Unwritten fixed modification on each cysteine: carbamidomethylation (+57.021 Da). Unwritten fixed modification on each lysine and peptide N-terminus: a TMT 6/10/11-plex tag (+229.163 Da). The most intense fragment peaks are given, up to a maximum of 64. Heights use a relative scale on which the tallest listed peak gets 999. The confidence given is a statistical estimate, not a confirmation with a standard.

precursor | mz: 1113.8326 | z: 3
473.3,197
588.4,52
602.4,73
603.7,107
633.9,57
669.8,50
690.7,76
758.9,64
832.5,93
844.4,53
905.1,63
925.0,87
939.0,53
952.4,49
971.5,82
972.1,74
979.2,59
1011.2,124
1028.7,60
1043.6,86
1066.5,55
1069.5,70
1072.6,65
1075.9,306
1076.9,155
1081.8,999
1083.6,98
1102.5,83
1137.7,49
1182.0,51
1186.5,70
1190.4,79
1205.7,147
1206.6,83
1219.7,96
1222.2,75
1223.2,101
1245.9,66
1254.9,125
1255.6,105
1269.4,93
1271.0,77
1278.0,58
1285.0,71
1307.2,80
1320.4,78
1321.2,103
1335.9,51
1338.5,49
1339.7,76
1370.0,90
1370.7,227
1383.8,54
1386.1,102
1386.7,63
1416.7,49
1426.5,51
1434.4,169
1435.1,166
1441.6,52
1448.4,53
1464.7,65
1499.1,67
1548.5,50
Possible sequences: {"ETQT[Phospho]PLATHQSEEDEEDEEMVEPK": "80%", "ETQTPLAT[Phospho]HQSEEDEEDEEMVEPK": "5%", "ET[Phospho]QTPLATHQSEEDEEDEEMVEPK": "5%", "ETQTPLATHQS[Phospho]EEDEEDEEMVEPK": "5%"}
Too few site-determining ions to place the modification firmly.
Protein's organism: Mus musculus
Neutral mass: 3338.476 Da
Peak annotations for the leading candidate: {"473.3": "y2", "588.4": "b3", "602.4": "y3", "603.7": "y8++", "832.5": "y5", "939.0": "b14++", "952.4": "b7-H3PO4", "1072.6": "y7-H2O", "1205.7": "y8 or b19-H3PO4++", "1254.9": "b19++", "1271.0": "b20-H3PO4++", "1370.0": "b21++", "1416.7": "b10", "1434.4": "b22++"}

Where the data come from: Taxon: Mus musculus. Experimental condition: material: striatum; treatment: L-DOPA; extract: phosphopeptide enrichment (Fe-NTA). Proteins were proteolysed with trypsin. The instrument was Orbitrap Fusion, and the fragmentation method was CID. Low-resolution MS/MS; allow 0.5 m/z on fragment masses.